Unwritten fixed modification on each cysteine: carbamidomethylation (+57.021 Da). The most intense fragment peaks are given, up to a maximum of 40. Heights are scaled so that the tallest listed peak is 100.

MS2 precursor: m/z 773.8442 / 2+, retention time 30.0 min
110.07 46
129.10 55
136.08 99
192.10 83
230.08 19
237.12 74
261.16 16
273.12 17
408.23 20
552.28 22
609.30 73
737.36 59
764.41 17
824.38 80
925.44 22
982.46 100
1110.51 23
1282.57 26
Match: YTGDGAGTSGAGGSFGGK (confidence 0.99)
PTMs: none
Molecular formula: C64H95N19O26
Matched intensity: 83%
Backbone bonds with an ion: 10 of 17
Protein: F5/8 type C domain-containing protein (DPMN_003957, A0A9D4MPW6)
Location: 1444-1461
Order not fixed by the main ion series: Y1-T2, G3-D4, G5-A6, G10-A11, G13-S14, G16-K18
Explained peaks: y12 at 982.46, Y immonium at 136.08, y10 at 824.38, a2 at 237.12, y7 at 609.30, y9 at 737.36, y1-H2O at 129.10, y16 at 1282.57, y14 at 1110.51, y6 at 552.28, y11 at 925.44, y4 at 408.23, GDG internal at 230.08, SGAG internal at 273.12, y3 at 261.16

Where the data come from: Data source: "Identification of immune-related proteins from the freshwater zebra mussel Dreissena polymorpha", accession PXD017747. Sample origin: Dreissena polymorpha. Proteins were cut into peptides with trypsin. Spectra from Q Exactive HF.